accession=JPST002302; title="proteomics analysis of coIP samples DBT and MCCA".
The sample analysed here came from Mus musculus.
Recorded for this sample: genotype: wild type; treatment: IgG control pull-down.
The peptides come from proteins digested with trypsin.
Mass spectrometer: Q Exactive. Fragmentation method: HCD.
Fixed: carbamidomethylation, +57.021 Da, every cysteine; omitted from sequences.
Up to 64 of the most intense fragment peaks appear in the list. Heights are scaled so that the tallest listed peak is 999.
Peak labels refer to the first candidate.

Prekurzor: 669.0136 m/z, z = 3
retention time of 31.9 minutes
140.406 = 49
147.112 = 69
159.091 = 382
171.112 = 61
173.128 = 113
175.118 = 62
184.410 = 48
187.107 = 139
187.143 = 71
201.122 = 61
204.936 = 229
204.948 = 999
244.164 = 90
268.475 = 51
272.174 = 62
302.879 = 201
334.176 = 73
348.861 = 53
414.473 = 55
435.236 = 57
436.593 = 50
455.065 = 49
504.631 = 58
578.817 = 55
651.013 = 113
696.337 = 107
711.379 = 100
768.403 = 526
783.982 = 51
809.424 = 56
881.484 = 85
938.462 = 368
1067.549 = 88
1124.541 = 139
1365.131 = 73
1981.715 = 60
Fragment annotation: y1 +R 175.118, y2 +P 272.174, y3 +Y 435.236, y5 +YI 711.379, y6 +G 768.403, y7 +I 881.484, y8 +W 1067.549, b6 696.337, b7 +L 809.424, b8 +E 938.462, b9 +W 1124.541, int(GL) 171.112, int(IGY) 334.176, imm. W 159.091
Sequences that fit:
1. QRPEQGLEWIGYIYPR (99%)
Modifications: none
Error: -1.4 ppm
Bonds covered: 9 of 15
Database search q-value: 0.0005
Protein: Immunoglobulin heavy variable 1-78 (Ighv1-78, A0A0G2JGN3)
Location: 58-73
Species: Mus musculus
Precursor neutral mass: 2004.019 Da
Order taken from the database: Q1-G6, Y12-I13